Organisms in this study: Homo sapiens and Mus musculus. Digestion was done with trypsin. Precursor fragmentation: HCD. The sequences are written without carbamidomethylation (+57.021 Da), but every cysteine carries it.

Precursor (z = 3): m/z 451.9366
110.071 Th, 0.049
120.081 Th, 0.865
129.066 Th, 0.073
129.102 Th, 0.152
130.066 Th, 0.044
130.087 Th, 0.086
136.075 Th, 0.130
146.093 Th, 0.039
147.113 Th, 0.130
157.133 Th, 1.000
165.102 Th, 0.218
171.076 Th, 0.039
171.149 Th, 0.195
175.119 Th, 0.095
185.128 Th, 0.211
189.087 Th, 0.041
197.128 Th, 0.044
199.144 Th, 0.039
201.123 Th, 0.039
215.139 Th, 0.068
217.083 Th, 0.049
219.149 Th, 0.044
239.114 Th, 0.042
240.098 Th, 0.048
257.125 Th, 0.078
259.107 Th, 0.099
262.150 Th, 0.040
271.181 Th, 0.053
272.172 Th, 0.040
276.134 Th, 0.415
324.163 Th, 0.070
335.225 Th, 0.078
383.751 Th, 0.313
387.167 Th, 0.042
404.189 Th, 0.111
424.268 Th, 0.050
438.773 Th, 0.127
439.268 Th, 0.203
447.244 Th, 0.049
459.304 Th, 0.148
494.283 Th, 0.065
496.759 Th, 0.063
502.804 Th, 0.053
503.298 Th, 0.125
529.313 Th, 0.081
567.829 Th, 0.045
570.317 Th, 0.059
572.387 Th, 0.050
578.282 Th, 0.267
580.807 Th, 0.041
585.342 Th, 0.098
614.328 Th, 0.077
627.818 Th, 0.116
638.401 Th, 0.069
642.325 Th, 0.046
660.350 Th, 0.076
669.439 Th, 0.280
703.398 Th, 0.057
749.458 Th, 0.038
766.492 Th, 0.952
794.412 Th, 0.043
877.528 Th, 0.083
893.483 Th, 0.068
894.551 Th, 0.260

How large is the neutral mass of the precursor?
1352.788 Da, which is the difference m/z − 1.00728 multiplied by 3.

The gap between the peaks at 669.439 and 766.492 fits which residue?
That is a gap of 97.053, so it matches proline (P) (residue mass 97.053).

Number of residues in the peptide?
12 residues.

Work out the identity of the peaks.
ion	m/z
F immonium	120.081
y1-H2O	129.102
y1-NH3	130.087
y1	147.113
a2	157.133
b2	185.128
int QQ	257.125
int FQ	276.134
y6 2+	335.225
y7 2+	383.751
y8-NH3 2+	439.268
y4	459.304
y9-NH3 2+	503.298
y5	572.387
y10 2+	585.342
y6	669.439
y7	766.492
y8-NH3	877.528
y8	894.551

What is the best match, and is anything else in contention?
AIFQQPPLGVRK, almost certain

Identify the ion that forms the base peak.
m/z: 157.133 | Ion: a2 | Description: the first 2 residues (AI), charge 1+, minus CO

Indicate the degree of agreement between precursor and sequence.
Compared with the calculated m/z (451.9382), the error amounts to -3.6 ppm.